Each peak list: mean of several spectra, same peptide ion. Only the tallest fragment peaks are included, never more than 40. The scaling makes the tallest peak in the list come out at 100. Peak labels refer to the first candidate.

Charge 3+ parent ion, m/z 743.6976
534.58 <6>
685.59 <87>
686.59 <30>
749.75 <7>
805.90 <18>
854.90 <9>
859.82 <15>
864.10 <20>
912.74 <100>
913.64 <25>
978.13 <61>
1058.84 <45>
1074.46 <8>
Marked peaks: y13^2+ 749.75 | y14^2+ +L 805.90 | y16^2+ +VN 912.74 | y18^2+ +YE 1058.84 | b17^2+ 978.13 | y9-17^2+ 534.58
Peptide: IYEVNLADLNNDEDQAHKK (confidence 90%)
PTMs: none
Chemical formula: C95H149N27O35
Theoretical neutral mass: 2228.0709 Da
Matched intensity: 55%
Source protein: Small ribosomal subunit protein eS1 (RPS3A, O97313)

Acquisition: The sample under study is from Plasmodium falciparum. MS2 fragmentation method: CID. Fragment masses are of low resolution, good to about 0.5 m/z.